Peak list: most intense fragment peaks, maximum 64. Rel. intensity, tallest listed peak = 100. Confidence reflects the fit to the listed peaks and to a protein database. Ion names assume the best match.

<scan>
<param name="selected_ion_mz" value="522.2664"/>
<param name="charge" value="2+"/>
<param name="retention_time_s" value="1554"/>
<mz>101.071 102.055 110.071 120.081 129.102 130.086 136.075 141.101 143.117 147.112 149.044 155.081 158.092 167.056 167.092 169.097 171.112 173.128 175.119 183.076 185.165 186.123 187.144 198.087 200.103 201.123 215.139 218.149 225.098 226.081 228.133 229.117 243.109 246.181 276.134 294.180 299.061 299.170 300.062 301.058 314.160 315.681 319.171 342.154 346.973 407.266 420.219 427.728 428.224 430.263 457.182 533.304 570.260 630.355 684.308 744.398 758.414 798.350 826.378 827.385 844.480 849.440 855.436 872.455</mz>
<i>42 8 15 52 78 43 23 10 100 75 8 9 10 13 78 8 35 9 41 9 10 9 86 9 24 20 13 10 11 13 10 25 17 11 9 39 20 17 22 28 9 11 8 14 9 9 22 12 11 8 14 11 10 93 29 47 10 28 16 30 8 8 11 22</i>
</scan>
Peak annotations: 147.112 (y1 +K), 246.181 (y2 +V), 294.180 (y5++ +LNN), 849.440 (y7 +FD), 342.154 (b2 +H(+57.02)F), 457.182 (b3 +D), 570.260 (b4 +L), 684.308 (b5 +N), 798.350 (b6 +N), 129.102 (y1-H2O), 130.086 (y1-NH3), 167.092 (a1), 314.160 (a2), 110.071 (immonium H), 120.081 (immonium F)
Likeliest peptide: H(+57.02)FDLNNVK
Probability correct: 70%
Alternatives: (+57.02)-HFDLNNVK, probability 20%
These differ only in where the modification sits.

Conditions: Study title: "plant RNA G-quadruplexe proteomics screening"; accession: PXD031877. Source organism: Arabidopsis thaliana. Proteomics screen to find RNA G-quadruplex (rG4) binding proteins in Arabidopsis thaliana. Biotinylated rG4 bait or single-stranded RNA (for comparison) was used to pull down proteins from seedling lysate, with two biological repeats per bait. Sample conditions: material: 7-day-old seedling lysate. Digestion: trypsin. Instrument: Q Exactive HF-X.